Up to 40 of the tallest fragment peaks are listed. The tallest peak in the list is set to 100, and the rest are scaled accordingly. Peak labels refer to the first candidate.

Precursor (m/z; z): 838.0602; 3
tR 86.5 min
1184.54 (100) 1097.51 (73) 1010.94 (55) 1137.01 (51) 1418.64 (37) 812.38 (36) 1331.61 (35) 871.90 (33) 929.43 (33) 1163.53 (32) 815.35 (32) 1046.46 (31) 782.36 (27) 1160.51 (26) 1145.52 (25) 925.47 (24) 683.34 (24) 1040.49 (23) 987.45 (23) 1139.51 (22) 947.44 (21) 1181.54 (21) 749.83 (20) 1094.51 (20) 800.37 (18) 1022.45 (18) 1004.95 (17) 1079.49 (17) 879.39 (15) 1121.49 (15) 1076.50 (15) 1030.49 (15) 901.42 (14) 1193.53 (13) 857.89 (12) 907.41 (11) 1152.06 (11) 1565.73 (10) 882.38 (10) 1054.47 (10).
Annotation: [(683.34, "y_5"), (812.38, "y_6"), (925.47, "y_7"), (1040.49, "y_8"), (1097.51, "y_9"), (1184.54, "y_10"), (1331.61, "y_11"), (1418.64, "y_12"), (1565.73, "y_13"), (800.37, "b_6"), (947.44, "b_7"), (1094.51, "b_8"), (1181.54, "b_9"), (782.36, "b_6-H2O"), (929.43, "b_7-H2O"), (1076.50, "b_8-H2O"), (1163.53, "b_9-H2O")]
Best match: EQDIK[+57.0215]EFFSFSGDIEYLEMK [50%]; alternatively EQD[+57.0215]IKEFFSFSGDIEYLEMK [10%]; alternatively EQDIKE[+57.0215]FFSFSGDIEYLEMK [5%]

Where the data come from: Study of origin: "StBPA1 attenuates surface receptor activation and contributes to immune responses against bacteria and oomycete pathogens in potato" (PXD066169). The sample was prepared from Solanum tuberosum. Conditions of this sample: material: recombinant protein (GST-StBPA) in vitro kinase reaction; treatment: MBP-StBAK1 kinase domain. Proteins were cut into peptides with trypsin. The peptides were measured on Q Exactive.